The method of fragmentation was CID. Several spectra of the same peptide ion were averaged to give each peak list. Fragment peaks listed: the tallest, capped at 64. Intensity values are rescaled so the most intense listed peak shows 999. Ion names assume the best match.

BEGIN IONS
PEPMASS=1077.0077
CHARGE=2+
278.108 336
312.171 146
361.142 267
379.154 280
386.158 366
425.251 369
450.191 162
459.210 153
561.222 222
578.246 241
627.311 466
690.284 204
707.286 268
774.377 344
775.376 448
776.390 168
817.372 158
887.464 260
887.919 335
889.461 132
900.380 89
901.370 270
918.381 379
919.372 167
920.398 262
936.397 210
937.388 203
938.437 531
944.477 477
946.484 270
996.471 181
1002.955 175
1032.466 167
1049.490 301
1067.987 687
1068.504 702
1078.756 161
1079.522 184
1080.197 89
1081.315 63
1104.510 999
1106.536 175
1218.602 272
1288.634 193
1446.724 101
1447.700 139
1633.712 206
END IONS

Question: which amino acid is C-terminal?
R (arginine).

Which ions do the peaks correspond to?
312.171 (y2), 425.251 (y3), 627.311 (y5), 774.377 (y6), 887.464 (y7), 944.477 (y8), 1104.510 (y9), 1288.634 (y11), 887.919 (y17^2), 938.437 (y18^2), 278.108 (b2), 379.154 (b3), 450.191 (b4), 578.246 (b6), 707.286 (b7), 936.397 (b10), 1049.490 (b11), 361.142 (b3-18), 561.222 (b6-17), 918.381 (b10-18), 919.372 (b10-17), 1032.466 (b11-17), 1067.987 (p-18^2), 937.388 (b10 iso1), 1068.504 (p-18^2 iso1)

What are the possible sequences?
#1 YNTAAGEGTALC[Carbamidomethyl]GIFSDIHR [0.99]

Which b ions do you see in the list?
b2, b3, b4, b6, b7, b10 and b11.

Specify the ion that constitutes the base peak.
The signal at m/z 1104.510 is annotated y9: the last 9 residues (CGIFSDIHR), charge 1+.

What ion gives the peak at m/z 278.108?
The peak at m/z 278.108 is assigned to b2, which represents the first 2 residues (YN), charge 1+.